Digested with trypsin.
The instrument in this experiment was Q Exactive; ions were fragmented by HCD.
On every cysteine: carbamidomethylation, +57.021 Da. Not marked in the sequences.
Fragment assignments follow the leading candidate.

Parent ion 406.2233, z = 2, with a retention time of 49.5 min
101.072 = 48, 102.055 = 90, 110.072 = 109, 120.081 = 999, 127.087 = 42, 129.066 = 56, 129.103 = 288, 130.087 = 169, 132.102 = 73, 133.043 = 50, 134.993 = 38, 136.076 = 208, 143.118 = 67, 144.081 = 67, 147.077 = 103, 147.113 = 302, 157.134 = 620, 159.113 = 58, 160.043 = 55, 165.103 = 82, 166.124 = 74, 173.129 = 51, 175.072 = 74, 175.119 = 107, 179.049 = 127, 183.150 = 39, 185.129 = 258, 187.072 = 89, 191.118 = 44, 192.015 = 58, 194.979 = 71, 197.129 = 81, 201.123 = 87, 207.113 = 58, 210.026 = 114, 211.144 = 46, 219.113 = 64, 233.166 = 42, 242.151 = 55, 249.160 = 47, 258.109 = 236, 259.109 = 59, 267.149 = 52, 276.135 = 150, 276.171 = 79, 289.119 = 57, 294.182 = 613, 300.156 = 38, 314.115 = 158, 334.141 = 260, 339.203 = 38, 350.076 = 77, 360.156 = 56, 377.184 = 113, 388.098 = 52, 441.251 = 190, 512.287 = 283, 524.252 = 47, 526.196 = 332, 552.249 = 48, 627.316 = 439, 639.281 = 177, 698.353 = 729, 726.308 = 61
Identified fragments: 147.113 [y1], 294.182 [y2], 441.251 [y3], 512.287 [y4], 627.316 [y5], 698.353 [y6], 185.129 [b2], 300.156 [b3], 129.103 [y1-H2O], 130.087 [y1-NH3], 276.171 [y2-H2O], 157.134 [a2], 187.072 [internal AD], 191.118 [internal AF-CO], 219.113 [internal AF], 258.109 [internal ADA], 334.141 [internal DAF], 120.081 [imm F]
Candidate sequences:
1. IADAFFK (prob. 99%)
Mods: none
Chemical formula: C40H58N8O10
Calculated mass: 810.4276 Da
Error: +5.5 ppm
Share of listed intensity explained: 60%
Bonds covered: 6 of 6
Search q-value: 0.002
Precursor neutral mass: 810.432 Da
Order not fixed by the main ion series: none